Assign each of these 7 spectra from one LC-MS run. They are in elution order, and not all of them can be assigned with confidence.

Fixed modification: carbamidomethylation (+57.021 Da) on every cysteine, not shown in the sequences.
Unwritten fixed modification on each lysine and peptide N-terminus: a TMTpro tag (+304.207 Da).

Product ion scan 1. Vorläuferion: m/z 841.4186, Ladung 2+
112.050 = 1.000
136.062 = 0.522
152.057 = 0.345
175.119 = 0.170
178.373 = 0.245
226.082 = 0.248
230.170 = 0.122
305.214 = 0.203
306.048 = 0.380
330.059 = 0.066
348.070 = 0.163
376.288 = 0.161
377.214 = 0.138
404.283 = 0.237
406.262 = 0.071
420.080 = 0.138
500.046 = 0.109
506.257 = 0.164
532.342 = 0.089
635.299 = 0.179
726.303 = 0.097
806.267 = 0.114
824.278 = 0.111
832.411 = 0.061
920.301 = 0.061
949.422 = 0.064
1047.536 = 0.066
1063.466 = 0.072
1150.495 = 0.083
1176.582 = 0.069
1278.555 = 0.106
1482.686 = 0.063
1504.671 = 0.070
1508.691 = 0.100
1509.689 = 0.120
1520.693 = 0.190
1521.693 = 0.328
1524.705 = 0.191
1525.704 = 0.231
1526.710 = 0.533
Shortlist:
  VQSNQGEEETTR: very strong, 99%
Calculated monoisotopic mass: 1680.8239 Da | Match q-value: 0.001 | From protein: Thioredoxin-like protein 1 (Txnl1, Q8CDN6) | Species: Mus musculus | Observed mass: 1680.823 Da | Peptide ends: one end was not made by the enzyme
Peak annotations:
112.050 = 1.000 "?"
136.062 = 0.522 "?"
152.057 = 0.345 "?"
175.119 = 0.170 "y1"
178.373 = 0.245 "?"
226.082 = 0.248 "?"
230.170 = 0.122 "?"
305.214 = 0.203 "whole tag"
306.048 = 0.380 "?"
330.059 = 0.066 "?"
348.070 = 0.163 "?"
376.288 = 0.161 "a1"
377.214 = 0.138 "y3"
404.283 = 0.237 "b1"
406.262 = 0.071 "?"
420.080 = 0.138 "?"
500.046 = 0.109 "?"
506.257 = 0.164 "y4"
532.342 = 0.089 "b2"
635.299 = 0.179 "y5"
726.303 = 0.097 "?"
806.267 = 0.114 "?"
824.278 = 0.111 "?"
832.411 = 0.061 "p-18^2"
920.301 = 0.061 "?"
949.422 = 0.064 "y8"
1047.536 = 0.066 "b7"
1063.466 = 0.072 "y9"
1150.495 = 0.083 "y10"
1176.582 = 0.069 "b8"
1278.555 = 0.106 "y11"
1482.686 = 0.063 "?"
1504.671 = 0.070 "?"
1508.691 = 0.100 "?"
1509.689 = 0.120 "?"
1520.693 = 0.190 "?"
1521.693 = 0.328 "?"
1524.705 = 0.191 "?"
1525.704 = 0.231 "?"
1526.710 = 0.533 "?"

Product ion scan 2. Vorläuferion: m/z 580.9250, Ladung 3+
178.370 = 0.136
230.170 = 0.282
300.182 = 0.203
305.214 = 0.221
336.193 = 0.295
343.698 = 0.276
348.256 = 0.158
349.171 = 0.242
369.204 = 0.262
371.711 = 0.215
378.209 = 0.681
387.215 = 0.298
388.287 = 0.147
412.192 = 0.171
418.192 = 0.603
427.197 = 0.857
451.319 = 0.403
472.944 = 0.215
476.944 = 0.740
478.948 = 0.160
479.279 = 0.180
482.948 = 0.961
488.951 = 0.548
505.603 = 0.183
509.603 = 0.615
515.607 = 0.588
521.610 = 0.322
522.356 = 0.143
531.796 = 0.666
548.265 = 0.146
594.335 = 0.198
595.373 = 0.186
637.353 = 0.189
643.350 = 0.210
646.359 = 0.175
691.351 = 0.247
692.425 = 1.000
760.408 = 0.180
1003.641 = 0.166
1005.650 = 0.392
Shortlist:
  S(ph)RS(ph)SS(ph)PGSK: very weak, 25%
  S(ph)RS(ph)S(ph)SPGSK: very weak, 5%
  something else: moderate, 70%
Same sequence; the site is what is uncertain.
Observed mass: 1739.753 Da
Peak annotations (first sequence):
178.370 = 0.136 "?"
230.170 = 0.282 "?"
300.182 = 0.203 "?"
305.214 = 0.221 "whole tag"
336.193 = 0.295 "?"
343.698 = 0.276 "?"
348.256 = 0.158 "?"
349.171 = 0.242 "b3-98^2"
369.204 = 0.262 "?"
371.711 = 0.215 "?"
378.209 = 0.681 "?"
387.215 = 0.298 "?"
388.287 = 0.147 "?"
412.192 = 0.171 "?"
418.192 = 0.603 "?"
427.197 = 0.857 "?"
451.319 = 0.403 "y1"
472.944 = 0.215 "?"
476.944 = 0.740 "?"
478.948 = 0.160 "?"
479.279 = 0.180 "?"
482.948 = 0.961 "?"
488.951 = 0.548 "?"
505.603 = 0.183 "?"
509.603 = 0.615 "?"
515.607 = 0.588 "?"
521.610 = 0.322 "?"
522.356 = 0.143 "?"
531.796 = 0.666 "?"
548.265 = 0.146 "p-98^3"
594.335 = 0.198 "?"
595.373 = 0.186 "y3"
637.353 = 0.189 "?"
643.350 = 0.210 "?"
646.359 = 0.175 "?"
691.351 = 0.247 "?"
692.425 = 1.000 "y4"
760.408 = 0.180 "?"
1003.641 = 0.166 "?"
1005.650 = 0.392 "?"

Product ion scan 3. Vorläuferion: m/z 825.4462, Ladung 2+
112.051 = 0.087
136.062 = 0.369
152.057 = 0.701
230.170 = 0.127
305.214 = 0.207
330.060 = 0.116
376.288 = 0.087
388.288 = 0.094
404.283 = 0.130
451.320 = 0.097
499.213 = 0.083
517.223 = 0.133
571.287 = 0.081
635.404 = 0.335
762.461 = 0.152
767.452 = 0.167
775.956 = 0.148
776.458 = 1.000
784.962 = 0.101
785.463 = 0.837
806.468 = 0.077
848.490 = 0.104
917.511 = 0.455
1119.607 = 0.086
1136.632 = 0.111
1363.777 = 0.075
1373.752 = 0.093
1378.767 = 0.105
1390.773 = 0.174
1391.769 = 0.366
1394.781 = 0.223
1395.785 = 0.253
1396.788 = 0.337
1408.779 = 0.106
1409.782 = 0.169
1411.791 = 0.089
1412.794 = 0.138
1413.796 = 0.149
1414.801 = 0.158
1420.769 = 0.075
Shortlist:
  VGSSGRS(ph)PSK: moderate, 65%
  something else: very weak, 35%
Observed mass: 1648.878 Da
Peak annotations:
112.051 = 0.087 "?"
136.062 = 0.369 "?"
152.057 = 0.701 "?"
230.170 = 0.127 "?"
305.214 = 0.207 "whole tag"
330.060 = 0.116 "?"
376.288 = 0.087 "a1"
388.288 = 0.094 "?"
404.283 = 0.130 "b1"
451.320 = 0.097 "y1"
499.213 = 0.083 "?"
517.223 = 0.133 "?"
571.287 = 0.081 "?"
635.404 = 0.335 "y3"
762.461 = 0.152 "?"
767.452 = 0.167 "?"
775.956 = 0.148 "?"
776.458 = 1.000 "p-98^2"
784.962 = 0.101 "?"
785.463 = 0.837 "?"
806.468 = 0.077 "?"
848.490 = 0.104 "b6"
917.511 = 0.455 "b7-98"
1119.607 = 0.086 "?"
1136.632 = 0.111 "?"
1363.777 = 0.075 "?"
1373.752 = 0.093 "?"
1378.767 = 0.105 "?"
1390.773 = 0.174 "?"
1391.769 = 0.366 "?"
1394.781 = 0.223 "?"
1395.785 = 0.253 "?"
1396.788 = 0.337 "?"
1408.779 = 0.106 "?"
1409.782 = 0.169 "?"
1411.791 = 0.089 "?"
1412.794 = 0.138 "?"
1413.796 = 0.149 "?"
1414.801 = 0.158 "?"
1420.769 = 0.075 "?"

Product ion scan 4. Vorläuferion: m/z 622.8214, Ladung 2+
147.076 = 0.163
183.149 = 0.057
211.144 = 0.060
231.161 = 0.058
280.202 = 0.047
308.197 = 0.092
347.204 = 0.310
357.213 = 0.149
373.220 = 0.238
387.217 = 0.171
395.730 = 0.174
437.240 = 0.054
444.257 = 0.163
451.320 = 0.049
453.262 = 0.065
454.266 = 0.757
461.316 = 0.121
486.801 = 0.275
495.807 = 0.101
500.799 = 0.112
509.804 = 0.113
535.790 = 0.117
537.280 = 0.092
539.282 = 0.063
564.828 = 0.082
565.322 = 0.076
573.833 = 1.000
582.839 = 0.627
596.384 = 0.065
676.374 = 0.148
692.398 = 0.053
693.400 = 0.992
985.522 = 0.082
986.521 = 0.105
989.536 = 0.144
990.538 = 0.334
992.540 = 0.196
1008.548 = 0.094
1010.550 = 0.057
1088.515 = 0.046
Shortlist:
  RYS(ph)PPIQ: strong, 95%
Calculated monoisotopic mass: 1243.6287 Da | From protein: Serine/arginine repetitive matrix protein 1 (Srrm1, Q52KI8) | Species: Mus musculus | Observed mass: 1243.628 Da | Peptide ends: one end was not made by the enzyme
Peak annotations:
147.076 = 0.163 "y1"
183.149 = 0.057 "internal PI-28"
211.144 = 0.060 "internal PI"
231.161 = 0.058 "?"
280.202 = 0.047 "?"
308.197 = 0.092 "internal PPI"
347.204 = 0.310 "?"
357.213 = 0.149 "y3"
373.220 = 0.238 "?"
387.217 = 0.171 "?"
395.730 = 0.174 "b4-98^2"
437.240 = 0.054 "y4-17"
444.257 = 0.163 "b5-98^2"
451.320 = 0.049 "?"
453.262 = 0.065 "?"
454.266 = 0.757 "y4"
461.316 = 0.121 "b1"
486.801 = 0.275 "?"
495.807 = 0.101 "?"
500.799 = 0.112 "b6-98^2"
509.804 = 0.113 "?"
535.790 = 0.117 "?"
537.280 = 0.092 "?"
539.282 = 0.063 "?"
564.828 = 0.082 "?"
565.322 = 0.076 "?"
573.833 = 1.000 "p-98^2"
582.839 = 0.627 "?"
596.384 = 0.065 "a2"
676.374 = 0.148 "?"
692.398 = 0.053 "?"
693.400 = 0.992 "b3-98"
985.522 = 0.082 "?"
986.521 = 0.105 "?"
989.536 = 0.144 "?"
990.538 = 0.334 "?"
992.540 = 0.196 "?"
1008.548 = 0.094 "?"
1010.550 = 0.057 "?"
1088.515 = 0.046 "?"

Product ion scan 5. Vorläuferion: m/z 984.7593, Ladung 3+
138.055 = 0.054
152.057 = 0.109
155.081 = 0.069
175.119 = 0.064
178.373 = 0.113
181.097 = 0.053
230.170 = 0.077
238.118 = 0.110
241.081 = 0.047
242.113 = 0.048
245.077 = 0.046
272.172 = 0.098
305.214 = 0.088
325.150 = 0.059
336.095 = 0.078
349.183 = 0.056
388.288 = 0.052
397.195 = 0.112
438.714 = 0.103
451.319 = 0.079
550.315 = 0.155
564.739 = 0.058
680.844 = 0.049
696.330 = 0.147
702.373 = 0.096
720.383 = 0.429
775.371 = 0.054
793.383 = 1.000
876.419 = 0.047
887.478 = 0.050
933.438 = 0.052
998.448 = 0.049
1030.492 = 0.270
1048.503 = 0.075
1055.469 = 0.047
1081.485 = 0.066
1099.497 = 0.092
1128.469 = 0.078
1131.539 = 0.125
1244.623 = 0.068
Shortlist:
  SGTST(ph)PTT(ph)PGSTAITPGT(ph)PPSYSSR: weak, 40%
  SGTS(ph)TPTT(ph)PGSTAITPGT(ph)PPSYSSR: very weak, 20%
  SGTST(ph)PT(ph)TPGSTAITPGT(ph)PPSYSSR: very weak, 20%
  SGTS(ph)TPT(ph)TPGSTAITPGT(ph)PPSYSSR: very weak, 10%
Same sequence; the site is what is uncertain.
From protein: Microtubule-associated protein 2 (Map2, P20357) | Species: Mus musculus | Observed mass: 2951.256 Da
Peak annotations (first sequence):
138.055 = 0.054 "?"
152.057 = 0.109 "?"
155.081 = 0.069 "internal PG"
175.119 = 0.064 "y1"
178.373 = 0.113 "?"
181.097 = 0.053 "?"
230.170 = 0.077 "?"
238.118 = 0.110 "?"
241.081 = 0.047 "?"
242.113 = 0.048 "internal PGS"
245.077 = 0.046 "?"
272.172 = 0.098 "?"
305.214 = 0.088 "whole tag"
325.150 = 0.059 "?"
336.095 = 0.078 "internal T(ph)PG"
349.183 = 0.056 "y3"
388.288 = 0.052 "?"
397.195 = 0.112 "y7^2"
438.714 = 0.103 "y8-98^2"
451.319 = 0.079 "?"
550.315 = 0.155 "b3"
564.739 = 0.058 "y10^2"
680.844 = 0.049 "?"
696.330 = 0.147 "y6"
702.373 = 0.096 "?"
720.383 = 0.429 "b5-98"
775.371 = 0.054 "y7-18"
793.383 = 1.000 "y7"
876.419 = 0.047 "y8-98"
887.478 = 0.050 "?"
933.438 = 0.052 "y9-98"
998.448 = 0.049 "b7-18"
1030.492 = 0.270 "y10-98"
1048.503 = 0.075 "?"
1055.469 = 0.047 "?"
1081.485 = 0.066 "?"
1099.497 = 0.092 "b8-98"
1128.469 = 0.078 "y10"
1131.539 = 0.125 "y11-98"
1244.623 = 0.068 "y12-98"

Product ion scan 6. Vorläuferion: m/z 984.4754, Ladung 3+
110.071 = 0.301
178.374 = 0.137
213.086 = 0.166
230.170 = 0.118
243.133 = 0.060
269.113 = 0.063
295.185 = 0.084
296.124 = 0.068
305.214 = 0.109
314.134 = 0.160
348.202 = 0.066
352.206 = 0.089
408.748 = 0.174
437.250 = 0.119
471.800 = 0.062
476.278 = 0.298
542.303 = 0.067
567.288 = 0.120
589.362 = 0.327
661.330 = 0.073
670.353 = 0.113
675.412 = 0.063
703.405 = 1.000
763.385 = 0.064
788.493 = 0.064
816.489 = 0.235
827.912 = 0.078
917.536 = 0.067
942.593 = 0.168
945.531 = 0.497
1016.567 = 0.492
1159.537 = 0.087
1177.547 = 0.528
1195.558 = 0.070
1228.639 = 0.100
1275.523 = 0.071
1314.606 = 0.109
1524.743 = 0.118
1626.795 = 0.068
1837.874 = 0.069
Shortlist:
  GGGLNLEAPDTPLHPTRPDSVSS(ph)SY: very weak, 35%
  GGGLNLEAPDTPLHPTRPDSVS(ph)SSY: very weak, 25%
  GGGLNLEAPDTPLHPTRPDS(ph)VSSSY: very weak, 20%
  GGGLNLEAPDTPLHPT(ph)RPDSVSSSY: very weak, 5%
  something else: very weak, 15%
Same sequence; the site is what is uncertain.
From protein: Protein transport protein Sec16A (Sec16a, E9QAT4) | Species: Mus musculus | Observed mass: 2950.404 Da
Peak annotations (first sequence):
110.071 = 0.301 "imm. H"
178.374 = 0.137 "?"
213.086 = 0.166 "internal PD"
230.170 = 0.118 "?"
243.133 = 0.060 "internal LE"
269.113 = 0.063 "y2"
295.185 = 0.084 "?"
296.124 = 0.068 "internal PDT-18"
305.214 = 0.109 "whole tag"
314.134 = 0.160 "internal PDT"
348.202 = 0.066 "internal PLH"
352.206 = 0.089 "?"
408.748 = 0.174 "?"
437.250 = 0.119 "?"
471.800 = 0.062 "?"
476.278 = 0.298 "b3"
542.303 = 0.067 "?"
567.288 = 0.120 "internal PTRPD"
589.362 = 0.327 "b4"
661.330 = 0.073 "internal PDTPLH"
670.353 = 0.113 "?"
675.412 = 0.063 "a5"
703.405 = 1.000 "b5"
763.385 = 0.064 "?"
788.493 = 0.064 "a6"
816.489 = 0.235 "b6"
827.912 = 0.078 "?"
917.536 = 0.067 "a7"
942.593 = 0.168 "?"
945.531 = 0.497 "b7"
1016.567 = 0.492 "b8"
1159.537 = 0.087 "?"
1177.547 = 0.528 "y11-98"
1195.558 = 0.070 "?"
1228.639 = 0.100 "b10"
1275.523 = 0.071 "y11"
1314.606 = 0.109 "y12-98"
1524.743 = 0.118 "y14-98"
1626.795 = 0.068 "?"
1837.874 = 0.069 "y17-98"

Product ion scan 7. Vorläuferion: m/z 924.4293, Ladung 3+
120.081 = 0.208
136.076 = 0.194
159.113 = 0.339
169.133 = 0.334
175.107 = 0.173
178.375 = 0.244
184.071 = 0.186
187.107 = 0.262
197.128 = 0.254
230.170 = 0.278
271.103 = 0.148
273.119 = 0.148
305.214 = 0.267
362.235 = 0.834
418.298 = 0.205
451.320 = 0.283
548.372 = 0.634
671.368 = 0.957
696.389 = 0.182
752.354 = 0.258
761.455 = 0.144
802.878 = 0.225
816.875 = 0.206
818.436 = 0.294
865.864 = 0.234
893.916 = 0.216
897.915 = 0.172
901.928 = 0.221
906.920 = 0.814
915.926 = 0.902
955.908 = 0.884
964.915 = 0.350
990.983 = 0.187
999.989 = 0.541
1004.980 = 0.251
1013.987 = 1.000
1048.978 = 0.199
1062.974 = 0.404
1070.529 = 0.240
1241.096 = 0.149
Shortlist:
  GPPDFS(ph)SDEEREPTPVLGSGASVG: weak, 55%
  GPPDFSS(ph)DEEREPTPVLGSGASVG: very weak, 35%
Same sequence; the site is what is uncertain.
From protein: Lamina-associated polypeptide 2, isoforms alpha/zeta (Tmpo, Q61033) | Species: Mus musculus | Observed mass: 2770.266 Da
Peak annotations (first sequence):
120.081 = 0.208 "imm. F"
136.076 = 0.194 "?"
159.113 = 0.339 "internal SV-28"
169.133 = 0.334 "internal PV-28"
175.107 = 0.173 "y2"
178.375 = 0.244 "?"
184.071 = 0.186 "?"
187.107 = 0.262 "internal SV"
197.128 = 0.254 "internal PV"
230.170 = 0.278 "?"
271.103 = 0.148 "?"
273.119 = 0.148 "internal GSGA"
305.214 = 0.267 "whole tag"
362.235 = 0.834 "b1"
418.298 = 0.205 "?"
451.320 = 0.283 "?"
548.372 = 0.634 "?"
671.368 = 0.957 "b4"
696.389 = 0.182 "?"
752.354 = 0.258 "b11-98^2"
761.455 = 0.144 "?"
802.878 = 0.225 "?"
816.875 = 0.206 "b12-98^2"
818.436 = 0.294 "b5"
865.864 = 0.234 "b12^2"
893.916 = 0.216 "?"
897.915 = 0.172 "?"
901.928 = 0.221 "?"
906.920 = 0.814 "?"
915.926 = 0.902 "b14-98^2"
955.908 = 0.884 "b14-18^2"
964.915 = 0.350 "b14^2"
990.983 = 0.187 "?"
999.989 = 0.541 "?"
1004.980 = 0.251 "?"
1013.987 = 1.000 "b16-98^2"
1048.978 = 0.199 "?"
1062.974 = 0.404 "b16^2"
1070.529 = 0.240 "b17-98^2"
1241.096 = 0.149 "?"

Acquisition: Source species: Mus musculus. Pancreas ground under liquid nitrogen, lysed with SDC, S-trap tryptic digestion, TMTpro 16-plex labelling, Fe-NTA phosphopeptide enrichment, nanoLC Orbitrap Fusion Lumos with FAIMS, DDA hrMS2. Digestion of the proteins employed trypsin. The instrument in this experiment was Orbitrap Fusion Lumos; ions were fragmented by HCD.